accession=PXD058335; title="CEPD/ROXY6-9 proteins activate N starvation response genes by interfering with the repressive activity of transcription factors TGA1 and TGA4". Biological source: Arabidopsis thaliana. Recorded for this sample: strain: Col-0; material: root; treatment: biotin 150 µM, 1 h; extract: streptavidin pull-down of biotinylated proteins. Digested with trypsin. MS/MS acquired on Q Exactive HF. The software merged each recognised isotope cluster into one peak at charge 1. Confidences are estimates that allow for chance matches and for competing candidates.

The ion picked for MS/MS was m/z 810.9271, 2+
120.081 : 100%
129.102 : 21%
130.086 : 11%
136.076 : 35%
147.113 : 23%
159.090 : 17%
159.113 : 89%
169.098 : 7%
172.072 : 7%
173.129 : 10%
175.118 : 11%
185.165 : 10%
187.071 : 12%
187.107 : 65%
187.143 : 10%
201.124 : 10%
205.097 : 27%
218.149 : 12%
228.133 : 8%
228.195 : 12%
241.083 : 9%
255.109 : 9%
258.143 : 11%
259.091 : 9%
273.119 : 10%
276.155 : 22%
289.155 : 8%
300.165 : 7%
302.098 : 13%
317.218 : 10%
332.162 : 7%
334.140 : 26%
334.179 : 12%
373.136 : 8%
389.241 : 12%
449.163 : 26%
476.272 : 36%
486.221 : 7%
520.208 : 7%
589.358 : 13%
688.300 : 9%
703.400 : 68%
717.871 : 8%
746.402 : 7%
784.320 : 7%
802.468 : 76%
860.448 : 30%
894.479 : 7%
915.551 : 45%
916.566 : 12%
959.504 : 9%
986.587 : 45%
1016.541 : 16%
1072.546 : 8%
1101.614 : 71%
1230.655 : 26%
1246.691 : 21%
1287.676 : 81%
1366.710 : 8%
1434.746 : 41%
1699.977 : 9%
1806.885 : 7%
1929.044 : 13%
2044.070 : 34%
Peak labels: 147.11 -> y1 +K, 276.16 -> y2 +E, 389.24 -> y3 +I, 476.27 -> y4 +S, 589.36 -> y5 +L, 703.40 -> y6 +N, 802.47 -> y7 +V, 915.55 -> y8 +L, 986.59 -> y9 +A, 1101.61 -> y10 +D, 1230.66 -> y11 +E, 1287.68 -> y12 +G, 1434.75 -> y13 +F, 717.87 -> y13++, 187.11 -> b2 +SV, 334.18 -> b3 +F, 129.10 -> y1-H2O, 130.09 -> y1-NH3, 258.14 -> y2-H2O, 169.10 -> b2-H2O, 159.11 -> a2, 173.13 -> internal-LS-CO, 187.07 -> internal-GE, 201.12 -> internal-LS, 205.10 -> internal-FG, 228.13 -> internal-NL, 302.10 -> internal-GED, 334.14 -> internal-FGE, 373.14 -> internal-GEDA, 120.08 -> immonium F
ID: SVFGEDALVNLSIEK
Confidence: almost certain, 99%
Modifications: none
Theoretical neutral mass: 1619.8407 Da
Error: -0.6 ppm
Share of listed intensity explained: 70%
Cleavages seen: 13 of 14
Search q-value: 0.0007
Measured neutral mass: 1619.840 Da
Residues whose order the peaks leave open: S1-V2